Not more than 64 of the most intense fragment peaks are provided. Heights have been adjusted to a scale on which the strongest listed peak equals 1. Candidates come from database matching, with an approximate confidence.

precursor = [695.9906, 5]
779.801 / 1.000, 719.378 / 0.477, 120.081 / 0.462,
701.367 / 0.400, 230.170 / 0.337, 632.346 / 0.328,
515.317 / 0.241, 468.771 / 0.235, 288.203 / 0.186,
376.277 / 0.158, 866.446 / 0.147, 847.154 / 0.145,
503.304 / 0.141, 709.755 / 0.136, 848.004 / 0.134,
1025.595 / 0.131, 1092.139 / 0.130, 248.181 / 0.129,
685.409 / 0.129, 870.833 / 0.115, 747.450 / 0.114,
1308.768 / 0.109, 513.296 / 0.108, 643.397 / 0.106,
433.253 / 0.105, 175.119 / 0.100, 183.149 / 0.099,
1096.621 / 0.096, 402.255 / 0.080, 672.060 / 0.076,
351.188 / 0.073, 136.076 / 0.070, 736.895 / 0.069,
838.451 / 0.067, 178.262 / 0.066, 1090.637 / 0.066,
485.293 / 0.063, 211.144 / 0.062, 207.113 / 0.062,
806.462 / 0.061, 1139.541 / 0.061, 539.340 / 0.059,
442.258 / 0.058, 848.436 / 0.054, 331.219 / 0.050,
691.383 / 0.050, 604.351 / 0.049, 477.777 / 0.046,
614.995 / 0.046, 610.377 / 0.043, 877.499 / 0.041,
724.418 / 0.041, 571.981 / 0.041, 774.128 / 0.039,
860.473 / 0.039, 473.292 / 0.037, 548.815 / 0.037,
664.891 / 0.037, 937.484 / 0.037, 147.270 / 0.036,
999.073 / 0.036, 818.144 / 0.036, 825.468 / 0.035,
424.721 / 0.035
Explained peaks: 175.119 is y1+; 288.203 is y2+; 515.317 is y7++; 664.891 is y10++; 848.004 is y14++; 672.060 is y16+++; 709.755 is y17+++; 747.450 is y18+++; 779.801 is y19+++; 818.144 is y20+++; 847.154 is y21+++; 870.833 is y22+++; 331.219 is b1+; 402.255 is b2+; 503.304 is b3+; 632.346 is b4+; 719.378 is b5+; 866.446 is b6+; 937.484 is b7+; 1139.541 is b9+; 999.073 is y16-NH3++; 485.293 is b3-H2O+; 701.367 is b5-H2O+; 848.436 is b6-H2O+; 604.351 is a4+; 691.383 is a5+; 838.451 is a6+; 183.149 is internal PI-CO; 211.144 is internal PI; 433.253 is internal LYR; 643.397 is internal PILYR; 120.081 is Imm-F; 136.076 is Imm-Y; 230.170 is cleaved tag
First choice: [TMT6plex]-TATESFASDPILYRPVAVALDTK[TMT6plex]GPEIR (almost certain, 99%)
Calculated mass: 3474.9128 Da | Precursor mass error: +1.1 ppm | Backbone bonds with an ion: 17 of 27 | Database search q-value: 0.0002 | Measured neutral mass: 3474.917 Da | Residues whose order the peaks leave open: Y13-R14, P15-V18, A19-D21, T22-E26

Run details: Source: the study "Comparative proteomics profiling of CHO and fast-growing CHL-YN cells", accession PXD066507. The biological material was derived from Cricetulus griseus. The sample: tmt channels: CHO-K1-IgG cells, CHL-YN-IgG cells, lung tissue (triplicates); fraction: 12. The digestion used trypsin. Fragmentation by HCD; spectra measured on Orbitrap Fusion Lumos.